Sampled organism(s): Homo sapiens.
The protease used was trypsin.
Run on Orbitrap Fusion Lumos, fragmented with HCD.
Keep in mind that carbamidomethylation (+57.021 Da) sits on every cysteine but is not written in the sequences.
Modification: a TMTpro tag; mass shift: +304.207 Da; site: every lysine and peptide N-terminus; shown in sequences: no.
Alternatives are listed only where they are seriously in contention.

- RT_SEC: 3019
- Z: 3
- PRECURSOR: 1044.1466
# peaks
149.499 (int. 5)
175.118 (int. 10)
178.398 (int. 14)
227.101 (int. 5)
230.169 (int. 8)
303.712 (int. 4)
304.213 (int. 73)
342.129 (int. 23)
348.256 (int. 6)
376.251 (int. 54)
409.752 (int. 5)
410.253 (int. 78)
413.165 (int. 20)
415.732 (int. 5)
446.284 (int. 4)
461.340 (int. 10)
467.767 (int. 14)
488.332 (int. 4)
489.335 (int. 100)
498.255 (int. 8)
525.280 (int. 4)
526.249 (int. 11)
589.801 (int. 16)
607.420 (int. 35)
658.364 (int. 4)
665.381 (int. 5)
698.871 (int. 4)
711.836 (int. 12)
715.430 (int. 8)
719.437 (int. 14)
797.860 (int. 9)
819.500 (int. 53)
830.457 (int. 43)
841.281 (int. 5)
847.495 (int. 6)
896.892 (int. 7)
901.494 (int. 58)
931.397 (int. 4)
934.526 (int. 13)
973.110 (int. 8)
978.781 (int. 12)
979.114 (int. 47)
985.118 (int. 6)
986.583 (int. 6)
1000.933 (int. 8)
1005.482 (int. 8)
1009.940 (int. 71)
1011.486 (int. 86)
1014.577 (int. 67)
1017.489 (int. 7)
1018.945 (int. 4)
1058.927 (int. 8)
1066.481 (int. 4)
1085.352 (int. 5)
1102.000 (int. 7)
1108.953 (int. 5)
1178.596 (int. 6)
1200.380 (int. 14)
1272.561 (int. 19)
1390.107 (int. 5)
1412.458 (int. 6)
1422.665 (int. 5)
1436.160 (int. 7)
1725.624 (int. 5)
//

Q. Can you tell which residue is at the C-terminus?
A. Arginine, i.e. R.

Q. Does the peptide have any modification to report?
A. Yes, modified as follows: phosphorylation on S11.

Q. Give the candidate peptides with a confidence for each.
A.
  AIPEDAIPEES[Phospho]GDEDEDDPDKR (confidence 99%)

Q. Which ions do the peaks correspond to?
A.
mz,ion
175.118,y(1)
607.420,y(2)
304.213,y(2)++
819.500,y(4)
410.253,y(4)++
934.526,y(5)
467.767,y(5)++
525.280,y(6)++
1178.596,y(7)
589.801,y(7)++
1422.665,y(9)
711.836,y(9)++
797.860,y(11)++
1058.927,y(15)++
376.251,b(1)
489.335,b(2)
715.430,b(4)
830.457,b(5)
901.494,b(6)
1014.577,b(7)
896.892,y(13)-H3PO4++
1009.940,y(15)-H3PO4++
1066.481,y(16)-H3PO4++
1102.000,y(17)-H3PO4++
1272.561,y(20)-H3PO4++
348.256,a(1)
461.340,a(2)
986.583,a(7)
1011.486,precursor-H3PO4+++
227.101,PE internal
342.129,PED internal
413.165,PEDA internal
526.249,PEDAI internal

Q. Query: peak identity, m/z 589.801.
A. Peak at m/z 589.801, assigned y(7)++: the last 7 residues (EDDPDKR), charge 2+.